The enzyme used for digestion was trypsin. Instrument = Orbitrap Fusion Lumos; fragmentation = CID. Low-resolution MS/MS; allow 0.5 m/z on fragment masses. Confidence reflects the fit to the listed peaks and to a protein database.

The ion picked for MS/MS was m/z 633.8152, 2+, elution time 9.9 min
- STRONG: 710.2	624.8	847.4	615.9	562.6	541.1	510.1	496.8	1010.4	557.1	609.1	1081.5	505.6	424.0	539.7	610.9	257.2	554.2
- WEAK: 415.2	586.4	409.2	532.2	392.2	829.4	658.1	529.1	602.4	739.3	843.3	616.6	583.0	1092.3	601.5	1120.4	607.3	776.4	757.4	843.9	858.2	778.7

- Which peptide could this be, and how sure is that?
  GQAYHTVTAYR (0.99)

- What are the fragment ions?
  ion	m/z
b3	257.2
a4 or y3-17	392.2
y3	409.2
y7-18^2+	415.2
y7^2+	424.0
y8^2+	505.6
y4	510.1
y9^2+	541.1
b5	557.1
y5	609.1
parent-18^2+	624.8
b6	658.1
y6	710.2
b7-18	739.3
b7	757.4
y7-18	829.4
y7	847.4
b8	858.2
y8	1010.4
y9	1081.5
b10	1092.3

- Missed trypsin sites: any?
  None were missed.

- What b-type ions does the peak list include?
  b3, b5, b6, b7, b8 and b10.

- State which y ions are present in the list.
  y3, y4, y5, y6, y7, y8 and y9.